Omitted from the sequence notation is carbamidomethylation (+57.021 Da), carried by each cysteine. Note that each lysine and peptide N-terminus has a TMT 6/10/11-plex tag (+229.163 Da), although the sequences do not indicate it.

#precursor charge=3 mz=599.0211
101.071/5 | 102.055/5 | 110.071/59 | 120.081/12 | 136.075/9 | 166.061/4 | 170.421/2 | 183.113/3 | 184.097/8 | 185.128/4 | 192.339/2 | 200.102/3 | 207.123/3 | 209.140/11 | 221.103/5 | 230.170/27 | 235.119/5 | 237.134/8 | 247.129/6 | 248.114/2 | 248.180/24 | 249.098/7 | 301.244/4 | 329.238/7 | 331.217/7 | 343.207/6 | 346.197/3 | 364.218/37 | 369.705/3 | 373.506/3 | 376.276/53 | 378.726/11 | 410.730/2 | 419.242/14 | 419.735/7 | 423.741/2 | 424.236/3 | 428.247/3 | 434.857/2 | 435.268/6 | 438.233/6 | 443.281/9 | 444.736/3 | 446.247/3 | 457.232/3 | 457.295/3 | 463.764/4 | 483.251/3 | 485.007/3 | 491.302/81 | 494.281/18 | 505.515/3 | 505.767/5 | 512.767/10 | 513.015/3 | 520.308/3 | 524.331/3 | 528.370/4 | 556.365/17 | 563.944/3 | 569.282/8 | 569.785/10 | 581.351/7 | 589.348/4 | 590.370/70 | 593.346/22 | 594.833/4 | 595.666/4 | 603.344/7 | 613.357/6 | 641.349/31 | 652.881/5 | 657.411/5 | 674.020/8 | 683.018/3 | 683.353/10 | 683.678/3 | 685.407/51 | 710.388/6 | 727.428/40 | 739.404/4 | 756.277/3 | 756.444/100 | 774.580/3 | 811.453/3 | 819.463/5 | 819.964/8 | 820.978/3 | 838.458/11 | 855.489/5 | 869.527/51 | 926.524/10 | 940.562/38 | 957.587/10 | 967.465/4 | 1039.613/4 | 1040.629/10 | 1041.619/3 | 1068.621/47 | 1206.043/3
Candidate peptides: {"VNLEALAQHVDK": "high"}
PTMs: only the fixed ones
Calculated mass: 1794.0405 Da
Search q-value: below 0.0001
Protein: sn-1-specific diacylglycerol lipase ABHD11 (ABHD11, A0ABI8A0M6)
Position in protein: 302-313
Observed mass: 1794.041 Da
Order taken from the database: none
Fragment ions: 101.071 imm. Q; 102.055 imm. E; 110.071 imm. H; 185.128 int. AL; 200.102 int. AQ; 209.140 int. HV-CO; 230.170 intact tag; 237.134 int. HV; 301.244 a1; 329.238 b1; 364.218 y4^2; 376.276 y1; 419.242 y5-H2O^2; 419.735 y5-NH3^2; 428.247 y5^2; 443.281 b2; 463.764 y6^2; 491.302 y2; 520.308 y7^2; 528.370 a3; 556.365 b3; 590.370 y3; 593.346 prec-NH3^3; 594.833 b9-NH3^2; 603.344 b9^2; 652.881 b10^2; 657.411 a4; 685.407 b4; 710.388 b11^2; 727.428 y4; 756.444 b5; 838.458 y5-NH3; 855.489 y5; 869.527 b6; 926.524 y6; 940.562 b7; 1039.613 y7; 1040.629 a8; 1068.621 b8

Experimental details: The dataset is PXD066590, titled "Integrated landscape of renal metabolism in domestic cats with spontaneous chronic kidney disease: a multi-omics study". The specimen is from Felis catus. Sample conditions: material: kidney medulla. Digestion was done with trypsin. The measurements were made on Orbitrap Fusion Lumos.